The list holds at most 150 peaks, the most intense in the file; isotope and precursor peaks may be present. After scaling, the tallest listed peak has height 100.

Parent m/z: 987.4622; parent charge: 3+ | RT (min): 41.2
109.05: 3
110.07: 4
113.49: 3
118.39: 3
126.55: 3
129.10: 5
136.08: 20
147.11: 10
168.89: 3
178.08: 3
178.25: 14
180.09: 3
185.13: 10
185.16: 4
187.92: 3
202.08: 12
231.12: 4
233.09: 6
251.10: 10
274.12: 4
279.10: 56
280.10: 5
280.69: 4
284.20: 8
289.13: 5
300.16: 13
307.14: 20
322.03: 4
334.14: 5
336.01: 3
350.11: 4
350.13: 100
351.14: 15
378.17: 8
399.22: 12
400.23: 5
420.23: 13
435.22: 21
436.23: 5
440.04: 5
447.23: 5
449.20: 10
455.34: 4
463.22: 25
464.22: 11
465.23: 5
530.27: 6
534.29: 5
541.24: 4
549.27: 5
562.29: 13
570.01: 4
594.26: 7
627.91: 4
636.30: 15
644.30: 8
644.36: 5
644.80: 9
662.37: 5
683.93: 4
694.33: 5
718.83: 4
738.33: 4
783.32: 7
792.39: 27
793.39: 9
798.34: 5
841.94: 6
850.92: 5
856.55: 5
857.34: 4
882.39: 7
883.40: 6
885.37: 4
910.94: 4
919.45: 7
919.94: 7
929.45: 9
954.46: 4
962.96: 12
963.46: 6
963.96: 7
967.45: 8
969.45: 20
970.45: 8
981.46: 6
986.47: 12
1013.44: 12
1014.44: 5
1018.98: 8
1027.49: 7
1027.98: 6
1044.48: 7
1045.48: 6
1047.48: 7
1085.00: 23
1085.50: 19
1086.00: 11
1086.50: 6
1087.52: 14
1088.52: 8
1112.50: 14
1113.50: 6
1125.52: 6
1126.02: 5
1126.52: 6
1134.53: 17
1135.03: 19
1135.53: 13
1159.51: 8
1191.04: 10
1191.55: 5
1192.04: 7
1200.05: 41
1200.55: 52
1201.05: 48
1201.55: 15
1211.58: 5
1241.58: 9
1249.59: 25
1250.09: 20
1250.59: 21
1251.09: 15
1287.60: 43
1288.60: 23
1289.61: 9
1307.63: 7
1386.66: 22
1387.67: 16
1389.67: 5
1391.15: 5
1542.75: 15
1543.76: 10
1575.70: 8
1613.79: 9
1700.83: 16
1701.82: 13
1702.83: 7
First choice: YDALVMVDESHSAGVVGE(+14.02)TGHGVSELC(+57.02)K
Reliability: probable, 90%
PTMs: methylation on E18 and carbamidomethylation on C27
Monoisotopic mass: 2959.3692 Da
Precursor mass error: -1.5 ppm
Explained intensity: 77%
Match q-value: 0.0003
Protein: 2-amino-3-ketobutyrate coenzyme A ligase (kbl, A0A2G9II59)
Taxon: Prevotella intermedia
Neutral mass: 2959.365 Da
Order not shown by the fragments: Y1-D2, G17-E18, T19-G20, G22-V23
Fragment assignments:
147.11 y1
307.14 y2
420.23 y3
549.27 y4
636.30 y5
929.45 y8
1087.52 y10
1287.60 y12
644.30 y12^2
1386.66 y13
1542.75 y15
1613.79 y16
1700.83 y17
850.92 y17^2
919.45 y18^2
962.96 y19^2
1027.49 y20^2
1134.53 y22^2
1200.05 y23^2
1249.59 y24^2
279.10 b2
350.13 b3
463.22 b4
562.29 b5
792.39 b7
738.33 b14^2
1085.00 b21^2
129.10 y1-H2O
289.13 y2-H2O
969.45 y9-NH3
910.94 y18-NH3^2
1125.52 y22-H2O^2
1191.04 y23-H2O^2
251.10 a2
435.22 a4
534.29 a5
981.46 prec-H2O^3
185.13 internal-AL
231.12 internal-VM
274.12 internal-LC(+57.02)
284.20 internal-ALV
300.16 internal-DAL
399.22 internal-DALV
110.07 Imm-H
136.08 Imm-Y
280.10 b2+i
351.14 b3+i
400.23 internal-DALV+i
436.23 a4+i
464.22 b4+i
644.80 y12^2+i
793.39 b7+i
919.94 y18^2+i
963.46 y19^2+i
963.96 y19^2+2i
970.45 y9-NH3+i
1085.50 b21^2+i
1086.00 b21^2+2i
1086.50 b21^2+3i
1088.52 y10+i
1126.02 y22-H2O^2+i
1126.52 y22-H2O^2+2i
1135.03 y22^2+i
1135.53 y22^2+2i
1191.55 y23-H2O^2+i
1192.04 y23-H2O^2+2i
1200.55 y23^2+i
1201.05 y23^2+2i
1201.55 y23^2+3i
1250.09 y24^2+i
1250.59 y24^2+2i
1251.09 y24^2+3i
1288.60 y12+i
1289.61 y12+2i
1387.67 y13+i
1543.76 y15+i
1701.82 y17+i
1702.83 y17+2i

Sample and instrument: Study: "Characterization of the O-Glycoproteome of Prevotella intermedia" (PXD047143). The sample analysed here came from Prevotella intermedia ATCC 25611 = DSM 20706. Cleaved with trypsin. Analysis was carried out on Orbitrap Fusion Lumos.